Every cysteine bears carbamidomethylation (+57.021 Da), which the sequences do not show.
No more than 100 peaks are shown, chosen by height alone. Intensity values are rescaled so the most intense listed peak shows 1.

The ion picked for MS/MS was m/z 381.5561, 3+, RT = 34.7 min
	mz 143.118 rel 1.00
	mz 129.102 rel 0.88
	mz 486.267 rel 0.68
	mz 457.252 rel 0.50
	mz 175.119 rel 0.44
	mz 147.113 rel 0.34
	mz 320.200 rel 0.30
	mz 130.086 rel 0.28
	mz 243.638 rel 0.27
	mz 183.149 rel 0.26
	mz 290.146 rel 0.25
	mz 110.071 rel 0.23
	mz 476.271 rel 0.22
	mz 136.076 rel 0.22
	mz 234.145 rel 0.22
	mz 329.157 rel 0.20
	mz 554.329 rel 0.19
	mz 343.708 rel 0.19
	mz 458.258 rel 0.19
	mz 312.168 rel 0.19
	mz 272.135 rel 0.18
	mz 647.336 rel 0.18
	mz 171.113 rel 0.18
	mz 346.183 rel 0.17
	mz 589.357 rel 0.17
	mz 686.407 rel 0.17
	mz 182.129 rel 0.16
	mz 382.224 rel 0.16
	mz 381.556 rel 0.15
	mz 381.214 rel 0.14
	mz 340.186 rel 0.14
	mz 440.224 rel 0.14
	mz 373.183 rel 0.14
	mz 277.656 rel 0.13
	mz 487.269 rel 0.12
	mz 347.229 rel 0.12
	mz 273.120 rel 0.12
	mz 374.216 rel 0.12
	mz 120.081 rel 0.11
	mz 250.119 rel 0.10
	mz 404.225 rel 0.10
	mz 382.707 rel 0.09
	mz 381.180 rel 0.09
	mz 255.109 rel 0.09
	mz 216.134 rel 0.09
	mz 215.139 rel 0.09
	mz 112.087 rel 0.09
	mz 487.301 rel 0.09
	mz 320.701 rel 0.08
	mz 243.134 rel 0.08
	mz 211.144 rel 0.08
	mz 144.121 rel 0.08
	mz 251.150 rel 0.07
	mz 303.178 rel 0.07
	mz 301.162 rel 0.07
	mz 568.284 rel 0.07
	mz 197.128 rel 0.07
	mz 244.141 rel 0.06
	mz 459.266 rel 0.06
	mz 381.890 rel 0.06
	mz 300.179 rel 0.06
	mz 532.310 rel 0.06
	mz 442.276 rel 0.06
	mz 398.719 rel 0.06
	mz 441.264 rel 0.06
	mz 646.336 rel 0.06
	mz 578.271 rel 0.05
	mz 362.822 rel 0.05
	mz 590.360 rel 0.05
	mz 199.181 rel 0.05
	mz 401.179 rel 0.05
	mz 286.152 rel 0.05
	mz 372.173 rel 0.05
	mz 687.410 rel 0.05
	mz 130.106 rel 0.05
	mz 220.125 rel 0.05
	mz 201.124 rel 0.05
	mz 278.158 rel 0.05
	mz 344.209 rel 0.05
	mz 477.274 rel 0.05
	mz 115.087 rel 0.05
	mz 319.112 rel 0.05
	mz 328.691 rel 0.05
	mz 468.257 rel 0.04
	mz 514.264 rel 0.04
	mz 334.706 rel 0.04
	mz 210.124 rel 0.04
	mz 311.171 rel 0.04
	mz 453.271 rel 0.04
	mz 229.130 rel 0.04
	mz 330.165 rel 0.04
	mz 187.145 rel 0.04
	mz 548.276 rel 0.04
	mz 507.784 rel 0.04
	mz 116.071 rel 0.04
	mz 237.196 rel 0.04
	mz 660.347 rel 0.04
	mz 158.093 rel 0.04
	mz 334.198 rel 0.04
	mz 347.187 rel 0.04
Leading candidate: RDGKPIELSK
Estimated probability: 99%
Theoretical neutral mass: 1141.6455 Da; Precursor mass error: +0.8 ppm; Backbone bonds with an ion: 8 of 9; Protein match: Stage 0 sporulation protein A homolog (GQ588_08640, A0A857DHB5); Residues: 143-152; Organism: Dehalobacter restrictus; Precursor neutral mass: 1141.646 Da
Peak labels:
  112.09 Imm-R-NH3
  129.10 y1-H2O+
  130.09 y1-NH3+
  130.11 y1-H2O+ isotope
  147.11 y1+
  216.13 y2-H2O+
  220.13 b4-H2O++
  229.13 b4++
  234.15 y2+
  255.11 b2-NH3+
  272.14 b2+
  277.66 b5++
  278.16 b5++ isotope
  301.16 a3+
  329.16 b3+
  330.17 ELS internal
  334.20 b6++
  334.71 y6-H2O++
  340.19 PIE internal
  343.71 y6++
  344.21 y6++ isotope
  347.23 y3+
  381.56 precursor+++
  381.89 precursor+++ isotope
  398.72 b7++
  440.22 b4-NH3+
  453.27 PIEL internal
  457.25 b4+
  458.26 y4-H2O+
  459.27 y4-H2O+ isotope
  476.27 y4+
  477.27 y4+ isotope
  589.36 y5+
  590.36 y5+ isotope
  686.41 y6+
  687.41 y6+ isotope

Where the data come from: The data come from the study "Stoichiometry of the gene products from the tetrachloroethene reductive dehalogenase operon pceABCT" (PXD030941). Organism(s): Dehalobacter restrictus. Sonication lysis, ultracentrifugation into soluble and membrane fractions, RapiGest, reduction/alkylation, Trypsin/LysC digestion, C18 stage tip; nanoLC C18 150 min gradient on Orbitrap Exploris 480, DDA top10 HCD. Protease for the digest: trypsin. MS instrument: Orbitrap Exploris 480 | fragmentation: HCD.